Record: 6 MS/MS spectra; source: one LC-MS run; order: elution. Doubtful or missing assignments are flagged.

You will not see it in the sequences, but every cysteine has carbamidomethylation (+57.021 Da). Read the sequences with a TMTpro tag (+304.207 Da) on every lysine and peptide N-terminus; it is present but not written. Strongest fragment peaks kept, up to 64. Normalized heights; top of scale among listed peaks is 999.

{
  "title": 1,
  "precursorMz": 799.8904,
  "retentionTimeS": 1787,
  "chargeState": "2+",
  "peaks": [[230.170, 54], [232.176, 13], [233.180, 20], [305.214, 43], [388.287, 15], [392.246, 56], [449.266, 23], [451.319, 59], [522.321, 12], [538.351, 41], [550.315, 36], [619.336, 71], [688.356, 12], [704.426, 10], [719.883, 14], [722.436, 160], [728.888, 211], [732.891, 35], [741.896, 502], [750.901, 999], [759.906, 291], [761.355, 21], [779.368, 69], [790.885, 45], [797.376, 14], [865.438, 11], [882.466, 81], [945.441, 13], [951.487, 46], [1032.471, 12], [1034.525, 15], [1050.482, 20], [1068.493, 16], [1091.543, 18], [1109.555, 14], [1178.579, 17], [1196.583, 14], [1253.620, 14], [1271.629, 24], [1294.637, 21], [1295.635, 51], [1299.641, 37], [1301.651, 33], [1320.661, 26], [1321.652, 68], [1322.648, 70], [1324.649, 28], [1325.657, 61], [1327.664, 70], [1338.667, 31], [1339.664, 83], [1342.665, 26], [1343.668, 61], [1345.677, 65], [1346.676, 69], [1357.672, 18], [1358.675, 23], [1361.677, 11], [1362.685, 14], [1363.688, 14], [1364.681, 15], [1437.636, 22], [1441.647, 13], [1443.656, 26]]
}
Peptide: SGTS(ph)CPSSK 99%
Precursor mass error: -0.4 ppm
Ion assignments: whole tag at 305.21 | b1 at 392.25 | b2 at 449.27 | y1 at 451.32 | a3 at 522.32 | y2 at 538.35 | b3 at 550.32 | b4-H3PO4 at 619.34 | y4-H2O at 704.43 | y4 at 722.44 | precursor-H3PO4²⁺ at 750.90 | b5-H3PO4 at 779.37 | precursor-H2O²⁺ at 790.89 | y5-NH3 at 865.44 | y5 at 882.47 | y6-H3PO4 at 951.49 | b8-H3PO4 at 1050.48 | y8-H3PO4 at 1109.56

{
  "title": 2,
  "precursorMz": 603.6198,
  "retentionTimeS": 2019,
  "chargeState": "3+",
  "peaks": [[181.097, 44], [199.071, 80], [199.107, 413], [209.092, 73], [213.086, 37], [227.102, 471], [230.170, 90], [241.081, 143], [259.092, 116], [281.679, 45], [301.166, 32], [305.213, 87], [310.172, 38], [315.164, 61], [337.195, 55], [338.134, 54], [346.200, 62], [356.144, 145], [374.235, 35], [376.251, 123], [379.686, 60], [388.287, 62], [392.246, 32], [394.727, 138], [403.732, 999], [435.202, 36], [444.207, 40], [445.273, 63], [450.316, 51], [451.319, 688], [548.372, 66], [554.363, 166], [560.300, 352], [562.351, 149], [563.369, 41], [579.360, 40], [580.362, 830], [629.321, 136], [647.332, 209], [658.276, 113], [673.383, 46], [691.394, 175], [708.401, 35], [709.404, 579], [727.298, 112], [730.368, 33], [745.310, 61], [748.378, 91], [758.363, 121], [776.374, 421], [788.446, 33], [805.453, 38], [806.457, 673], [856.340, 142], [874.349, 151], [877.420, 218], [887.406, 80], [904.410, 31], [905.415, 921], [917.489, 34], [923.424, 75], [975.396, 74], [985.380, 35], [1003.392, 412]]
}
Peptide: AS(ph)DSEEPEEK 99%
Precursor mass error: +0.1 ppm
Protein's organism: Homo sapiens
Ion assignments: internal EP-CO at 199.11 | internal EP-H2O at 209.09 | internal EP at 227.10 | internal EE-H2O at 241.08 | internal EE at 259.09 | y2-H2O²⁺ at 281.68 | whole tag at 305.21 | internal EEP-H2O at 338.13 | y3-H2O²⁺ at 346.20 | internal EEP at 356.14 | b1 at 376.25 | y4-H2O²⁺ at 394.73 | y4²⁺ at 403.73 | b2-H3PO4 at 445.27 | y1 at 451.32 | b3-H3PO4 at 560.30 | y2-H2O at 562.35 | y2 at 580.36 | b4-H3PO4 at 647.33 | b3 at 658.28 | y3-H2O at 691.39 | y3 at 709.40 | b4-H2O at 727.30 | b4 at 745.31 | b5-H3PO4 at 776.37 | y4-H2O at 788.45 | y4 at 806.46 | b5-H2O at 856.34 | b5 at 874.35 | b6-H3PO4 at 905.42 | y5-H2O at 917.49 | a6 at 975.40 | b6-H2O at 985.38 | b6 at 1003.39

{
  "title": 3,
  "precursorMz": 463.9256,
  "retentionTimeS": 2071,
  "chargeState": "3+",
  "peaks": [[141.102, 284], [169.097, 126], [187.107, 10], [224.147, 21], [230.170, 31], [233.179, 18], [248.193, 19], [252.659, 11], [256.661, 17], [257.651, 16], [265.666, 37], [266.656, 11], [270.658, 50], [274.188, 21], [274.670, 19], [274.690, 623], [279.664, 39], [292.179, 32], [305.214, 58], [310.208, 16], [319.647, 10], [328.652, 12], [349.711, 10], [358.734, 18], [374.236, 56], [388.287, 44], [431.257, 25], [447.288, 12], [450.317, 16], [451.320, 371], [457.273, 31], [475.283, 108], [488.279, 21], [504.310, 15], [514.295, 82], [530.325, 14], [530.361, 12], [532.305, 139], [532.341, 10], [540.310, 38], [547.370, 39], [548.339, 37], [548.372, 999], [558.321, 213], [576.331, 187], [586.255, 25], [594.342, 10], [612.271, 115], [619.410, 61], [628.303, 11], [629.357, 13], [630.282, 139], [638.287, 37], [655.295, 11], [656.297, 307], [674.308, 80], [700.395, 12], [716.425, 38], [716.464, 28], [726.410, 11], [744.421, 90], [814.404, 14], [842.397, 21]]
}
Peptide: S(ph)TTPAPK 80%; or ST(ph)TPAPK 10%; or STT(ph)PAPK 5%
The site of the modification is ambiguous.
Protein's organism: Homo sapiens
Ion assignments under the best match: internal PA-CO at 141.10 | internal PA at 169.10 | y2²⁺ at 274.69 | whole tag at 305.21 | y3²⁺ at 310.21 | y4²⁺ at 358.73 | y1 at 451.32 | b2-H3PO4 at 475.28 | y2-H2O at 530.36 | y2 at 548.37 | b3-H3PO4 at 576.33 | y3 at 619.41 | b3-H2O at 656.30 | b3 at 674.31 | y4 at 716.46 | b5-H3PO4 at 744.42 | a5 at 814.40 | b5 at 842.40

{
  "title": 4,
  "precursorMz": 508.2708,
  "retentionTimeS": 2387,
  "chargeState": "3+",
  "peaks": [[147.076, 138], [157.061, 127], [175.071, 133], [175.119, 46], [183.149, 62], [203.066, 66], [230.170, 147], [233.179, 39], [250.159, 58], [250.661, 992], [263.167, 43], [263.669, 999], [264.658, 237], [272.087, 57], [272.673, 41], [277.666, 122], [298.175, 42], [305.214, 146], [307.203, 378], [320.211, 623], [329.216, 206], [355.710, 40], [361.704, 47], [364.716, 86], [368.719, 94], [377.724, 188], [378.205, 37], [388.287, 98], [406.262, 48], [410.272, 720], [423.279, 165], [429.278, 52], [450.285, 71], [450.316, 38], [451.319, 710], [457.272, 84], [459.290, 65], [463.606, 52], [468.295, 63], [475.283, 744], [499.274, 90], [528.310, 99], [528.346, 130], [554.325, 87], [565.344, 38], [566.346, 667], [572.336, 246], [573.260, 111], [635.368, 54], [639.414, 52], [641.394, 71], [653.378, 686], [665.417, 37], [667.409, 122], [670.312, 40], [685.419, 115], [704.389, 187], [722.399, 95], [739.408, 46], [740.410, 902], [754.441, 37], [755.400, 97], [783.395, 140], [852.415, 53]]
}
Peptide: TS(ph)PLSSDK 99%
Precursor mass error: -2.0 ppm
Protein's organism: Homo sapiens
Ion assignments: internal PLS at 298.18 | whole tag at 305.21 | y4-H2O²⁺ at 361.70 | b1 at 406.26 | y1 at 451.32 | b2-H3PO4 at 475.28 | y2 at 566.35 | b3-H3PO4 at 572.34 | b2 at 573.26 | y3-H2O at 635.37 | y3 at 653.38 | b3 at 670.31 | b4-H3PO4 at 685.42 | y4-H2O at 722.40 | y4 at 740.41 | a4 at 755.40 | b4 at 783.40 | b5-H2O at 852.42

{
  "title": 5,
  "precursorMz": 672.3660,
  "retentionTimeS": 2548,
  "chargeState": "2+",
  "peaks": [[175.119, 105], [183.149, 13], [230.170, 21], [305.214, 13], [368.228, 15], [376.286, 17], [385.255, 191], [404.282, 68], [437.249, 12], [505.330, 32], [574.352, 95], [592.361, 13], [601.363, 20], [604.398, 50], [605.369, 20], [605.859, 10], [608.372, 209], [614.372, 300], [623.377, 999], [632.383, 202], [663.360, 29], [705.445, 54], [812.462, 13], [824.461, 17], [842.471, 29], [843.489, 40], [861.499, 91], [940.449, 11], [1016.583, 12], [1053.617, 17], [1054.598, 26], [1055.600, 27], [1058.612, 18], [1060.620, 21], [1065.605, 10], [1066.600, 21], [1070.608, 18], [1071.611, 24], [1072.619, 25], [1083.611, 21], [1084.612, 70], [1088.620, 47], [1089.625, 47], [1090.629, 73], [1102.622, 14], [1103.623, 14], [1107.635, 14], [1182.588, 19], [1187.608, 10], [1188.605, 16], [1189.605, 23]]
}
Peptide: VTVTSS(ph)PIR 90%; or VTVTS(ph)SPIR 10%
The site of the modification is ambiguous.
Precursor mass error: -0.6 ppm
Protein's organism: Homo sapiens
Ion assignments under the best match: y1 at 175.12 | whole tag at 305.21 | y3-NH3 at 368.23 | a1 at 376.29 | y3 at 385.26 | b1 at 404.28 | b2 at 505.33 | b3 at 604.40 | precursor-H3PO4²⁺ at 623.38 | precursor-H2O²⁺ at 663.36 | b4 at 705.45 | y8-H3PO4 at 842.47 | b6-H3PO4 at 861.50 | y8 at 940.45

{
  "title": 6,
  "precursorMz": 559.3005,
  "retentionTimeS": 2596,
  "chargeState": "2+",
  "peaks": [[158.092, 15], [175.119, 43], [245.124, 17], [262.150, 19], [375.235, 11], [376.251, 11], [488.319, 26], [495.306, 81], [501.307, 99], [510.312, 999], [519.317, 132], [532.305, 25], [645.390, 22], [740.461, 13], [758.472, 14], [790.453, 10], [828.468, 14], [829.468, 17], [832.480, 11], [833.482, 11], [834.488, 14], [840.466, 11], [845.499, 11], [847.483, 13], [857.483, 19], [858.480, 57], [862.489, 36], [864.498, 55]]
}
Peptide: ASS(ph)LLSR 60%; or AS(ph)SLLSR 40%
The site of the modification is ambiguous.
Protein's organism: Homo sapiens
Ion assignments under the best match: y1-NH3 at 158.09 | y1 at 175.12 | y2-NH3 at 245.12 | y2 at 262.15 | y3 at 375.24 | b1 at 376.25 | y4 at 488.32 | precursor-H3PO4²⁺ at 510.31 | b3-H3PO4 at 532.31 | b4-H3PO4 at 645.39 | b5-H3PO4 at 758.47 | b6-H3PO4 at 845.50

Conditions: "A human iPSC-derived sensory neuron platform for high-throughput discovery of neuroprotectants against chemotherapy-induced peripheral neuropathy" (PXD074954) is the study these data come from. organism=Homo sapiens. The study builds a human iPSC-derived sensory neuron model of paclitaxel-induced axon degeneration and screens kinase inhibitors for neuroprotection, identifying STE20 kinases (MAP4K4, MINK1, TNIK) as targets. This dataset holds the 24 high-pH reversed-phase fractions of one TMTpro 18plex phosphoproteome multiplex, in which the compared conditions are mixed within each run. Sample details: run type: fraction series; extract: Fe-NTA phosphopeptide enrichment; fraction: 18. Protein digestion was performed with trypsin. These are HCD spectra acquired on Orbitrap Ascend.